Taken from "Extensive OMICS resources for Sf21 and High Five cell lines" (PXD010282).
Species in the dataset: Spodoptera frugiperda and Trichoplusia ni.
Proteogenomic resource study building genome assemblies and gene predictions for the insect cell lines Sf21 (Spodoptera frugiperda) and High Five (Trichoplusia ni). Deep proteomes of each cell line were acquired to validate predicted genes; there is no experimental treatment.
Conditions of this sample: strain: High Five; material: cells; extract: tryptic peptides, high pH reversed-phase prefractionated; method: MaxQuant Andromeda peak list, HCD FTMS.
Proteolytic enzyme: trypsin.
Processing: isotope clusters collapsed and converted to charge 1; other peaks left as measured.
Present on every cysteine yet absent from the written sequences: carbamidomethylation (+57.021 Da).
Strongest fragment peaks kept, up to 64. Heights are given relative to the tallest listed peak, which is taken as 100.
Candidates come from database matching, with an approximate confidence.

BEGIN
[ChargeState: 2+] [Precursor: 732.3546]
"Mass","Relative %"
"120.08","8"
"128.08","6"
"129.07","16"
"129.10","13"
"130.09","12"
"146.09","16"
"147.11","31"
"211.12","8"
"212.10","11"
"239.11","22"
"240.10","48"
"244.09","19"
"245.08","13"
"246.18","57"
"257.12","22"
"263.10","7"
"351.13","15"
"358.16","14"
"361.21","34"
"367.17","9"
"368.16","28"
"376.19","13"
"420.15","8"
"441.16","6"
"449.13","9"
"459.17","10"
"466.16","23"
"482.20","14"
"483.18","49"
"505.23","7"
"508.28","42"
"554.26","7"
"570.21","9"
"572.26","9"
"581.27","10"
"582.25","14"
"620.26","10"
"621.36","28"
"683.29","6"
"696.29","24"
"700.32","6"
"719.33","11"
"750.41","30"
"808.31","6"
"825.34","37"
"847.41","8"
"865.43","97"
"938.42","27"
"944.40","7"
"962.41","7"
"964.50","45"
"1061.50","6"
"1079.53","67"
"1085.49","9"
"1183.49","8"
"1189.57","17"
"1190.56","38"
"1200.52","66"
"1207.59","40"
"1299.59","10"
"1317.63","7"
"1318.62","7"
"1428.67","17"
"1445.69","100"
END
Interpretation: QQQDVDELFDVK, probability 99%
Share of listed intensity explained: 76% | Cleavages seen: 10 of 11 | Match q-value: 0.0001 | Stretches of unproven order: none
Peak annotations: 147.11 = y(1), 246.18 = y(2), 361.21 = y(3), 508.28 = y(4), 621.36 = y(5), 750.41 = y(6), 865.43 = y(7), 964.50 = y(8), 1079.53 = y(9), 1207.59 = y(10), 257.12 = b(2), 129.10 = y(1)-H2O, 130.09 = y(1)-NH3, 847.41 = y(7)-H2O, 1189.57 = y(10)-H2O, 1190.56 = y(10)-NH3, 1317.63 = y(11)-H2O, 1318.62 = y(11)-NH3, 239.11 = b(2)-H2O, 240.10 = b(2)-NH3, 367.17 = b(3)-H2O, 368.16 = b(3)-NH3, 482.20 = b(4)-H2O, 483.18 = b(4)-NH3, 581.27 = b(5)-H2O, 582.25 = b(5)-NH3, 696.29 = b(6)-H2O, 825.34 = b(7)-H2O, 938.42 = b(8)-H2O, 1085.49 = b(9)-H2O, 1200.52 = b(10)-H2O, 1299.59 = b(11)-H2O, 244.09 = int. QD, 245.08 = int. DE, 263.10 = int. FD, 358.16 = int. DEL, 376.19 = int. LFD, 459.17 = int. DVDE, 505.23 = int. DELF, 120.08 = imm(F)